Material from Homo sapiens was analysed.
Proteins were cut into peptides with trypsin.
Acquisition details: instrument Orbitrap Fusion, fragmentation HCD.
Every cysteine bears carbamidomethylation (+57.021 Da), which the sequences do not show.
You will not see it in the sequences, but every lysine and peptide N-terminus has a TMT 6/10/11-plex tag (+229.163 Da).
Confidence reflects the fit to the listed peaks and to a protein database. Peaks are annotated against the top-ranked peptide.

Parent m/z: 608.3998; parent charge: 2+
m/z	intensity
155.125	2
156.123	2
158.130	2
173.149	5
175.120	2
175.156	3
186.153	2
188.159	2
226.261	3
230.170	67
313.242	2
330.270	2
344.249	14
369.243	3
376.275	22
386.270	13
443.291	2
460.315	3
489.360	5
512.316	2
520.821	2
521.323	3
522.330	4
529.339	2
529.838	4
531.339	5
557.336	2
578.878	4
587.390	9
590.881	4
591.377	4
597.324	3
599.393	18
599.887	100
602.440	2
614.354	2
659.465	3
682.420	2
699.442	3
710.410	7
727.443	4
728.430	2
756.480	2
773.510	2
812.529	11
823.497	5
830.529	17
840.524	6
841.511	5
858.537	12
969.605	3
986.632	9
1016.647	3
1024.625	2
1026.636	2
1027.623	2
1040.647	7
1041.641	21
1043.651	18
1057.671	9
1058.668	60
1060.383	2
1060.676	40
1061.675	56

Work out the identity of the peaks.
  376.275 y1 +K
  489.360 y2 +I
  602.440 y3 +L
  659.465 y4 +G
  773.510 y5 +N
  830.529 y6 +G
  386.270 b1 +R
  443.291 b2 +G
  557.336 b3 +N
  614.354 b4 +G
  727.443 b5 +L
  840.524 b6 +I
  756.480 y5-NH3
  597.324 b4-NH3
  710.410 b5-NH3
  823.497 b6-NH3
  529.339 a3
  699.442 a5
  812.529 a6
  599.393 prec-H2O 2+
  599.887 prec-NH3 2+
  230.170 tag ion

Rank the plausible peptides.
RGNGLIK
Confidence: 0.99

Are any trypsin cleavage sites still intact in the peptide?
Yes, 1; the enzyme did not cut after R1.